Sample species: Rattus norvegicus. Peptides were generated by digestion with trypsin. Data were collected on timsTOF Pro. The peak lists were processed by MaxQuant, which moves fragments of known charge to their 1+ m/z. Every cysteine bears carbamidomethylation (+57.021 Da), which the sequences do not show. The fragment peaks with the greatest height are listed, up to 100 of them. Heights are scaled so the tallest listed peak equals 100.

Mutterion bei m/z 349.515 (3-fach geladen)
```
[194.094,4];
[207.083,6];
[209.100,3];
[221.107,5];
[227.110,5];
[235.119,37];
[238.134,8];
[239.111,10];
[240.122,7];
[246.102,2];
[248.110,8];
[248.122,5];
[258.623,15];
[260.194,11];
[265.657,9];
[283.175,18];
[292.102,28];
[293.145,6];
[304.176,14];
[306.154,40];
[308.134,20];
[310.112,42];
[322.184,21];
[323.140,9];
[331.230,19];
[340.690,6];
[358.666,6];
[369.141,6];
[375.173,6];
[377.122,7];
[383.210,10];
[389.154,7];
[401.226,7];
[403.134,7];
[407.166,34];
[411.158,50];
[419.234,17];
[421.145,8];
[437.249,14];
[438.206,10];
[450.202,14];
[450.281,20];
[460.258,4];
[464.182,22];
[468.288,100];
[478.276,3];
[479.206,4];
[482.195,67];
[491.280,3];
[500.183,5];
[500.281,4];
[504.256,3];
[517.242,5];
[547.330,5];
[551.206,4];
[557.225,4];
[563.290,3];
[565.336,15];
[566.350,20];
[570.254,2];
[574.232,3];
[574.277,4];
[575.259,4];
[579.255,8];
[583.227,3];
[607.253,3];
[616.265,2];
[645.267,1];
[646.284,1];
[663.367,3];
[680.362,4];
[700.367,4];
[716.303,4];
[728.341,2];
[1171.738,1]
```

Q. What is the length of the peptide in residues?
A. Peptide length = 10 residues.

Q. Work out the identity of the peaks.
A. y2+ (260.194), y5++ (283.175), internal PHA (306.154), internal HGD (310.112), internal HAL (322.184), y3+ (331.230), y6++ (340.690), b7++ (358.666), internal HGDP (407.166), internal THGD (411.158), internal PHAL (419.234), y4-H2O+ (450.281), b5-H2O+ (464.182), y4+ (468.288), b5+ (482.195), y5+ (565.336), b6+ (579.255), y6+ (680.362), b7+ (716.303)

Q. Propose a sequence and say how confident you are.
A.
- ATHGDPHALK (prob. 95%)

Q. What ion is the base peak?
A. m/z 468.288: y4+, the last 4 residues (HALK), charge 1+.

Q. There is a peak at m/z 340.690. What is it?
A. It is y6++ at m/z 340.690: the last 6 residues (DPHALK), charge 2+.

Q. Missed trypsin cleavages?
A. No missed cleavages.

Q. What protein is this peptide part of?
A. Glutamyl endopeptidase (sspA, P0C1U8, Staphylococcus aureus), residues 123 to 132.